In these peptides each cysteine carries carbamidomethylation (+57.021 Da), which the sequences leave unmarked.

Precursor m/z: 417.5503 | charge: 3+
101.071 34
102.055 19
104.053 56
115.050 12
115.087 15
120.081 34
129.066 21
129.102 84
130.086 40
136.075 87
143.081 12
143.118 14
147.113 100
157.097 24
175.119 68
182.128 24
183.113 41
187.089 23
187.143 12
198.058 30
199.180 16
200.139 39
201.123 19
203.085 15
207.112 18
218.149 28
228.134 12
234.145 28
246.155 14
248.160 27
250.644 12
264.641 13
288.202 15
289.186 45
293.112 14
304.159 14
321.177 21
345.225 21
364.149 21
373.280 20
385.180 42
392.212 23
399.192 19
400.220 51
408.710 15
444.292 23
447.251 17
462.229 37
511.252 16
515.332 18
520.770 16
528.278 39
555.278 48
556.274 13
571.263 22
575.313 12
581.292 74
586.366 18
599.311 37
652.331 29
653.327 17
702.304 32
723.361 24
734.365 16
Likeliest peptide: KAEAQAAYEAAK (99%)
Modified residues: none
Calculated mass: 1249.6303 Da
Matched intensity: 48%
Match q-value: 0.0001
Measured neutral mass: 1249.629 Da
Order taken from the database: K1-A2, E3-A4, Y8-E9
Fragment assignments:
101.071,Q immonium
102.055,E immonium
129.102,y1-H2O
130.086,y1-NH3
136.075,Y immonium
147.113,y1
182.128,b2-H2O
183.113,b2-NH3
200.139,b2
201.123,y2-NH3
218.149,y2
264.641,b5^2
289.186,y3
364.149,internal AYE
400.220,b4
511.252,b5-NH3
528.278,b5
581.292,y5
599.311,b6
652.331,y6
653.327,b7-NH3
723.361,y7

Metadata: The material is from Marchantia polymorpha. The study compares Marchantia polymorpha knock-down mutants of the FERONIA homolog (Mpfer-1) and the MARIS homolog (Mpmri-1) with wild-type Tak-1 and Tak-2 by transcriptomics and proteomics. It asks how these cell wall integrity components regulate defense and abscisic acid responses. Conditions of this sample: run type: fraction series; material: thallus with rhizoids; pooled conditions: Tak-1, Tak-2, Mpfer-1, Mpmri-1; extract: strong cation exchange fractionation; fraction: SCX fraction 5. The protease used was trypsin. Tandem mass spectra were obtained on Q Exactive Plus by means of HCD fragmentation.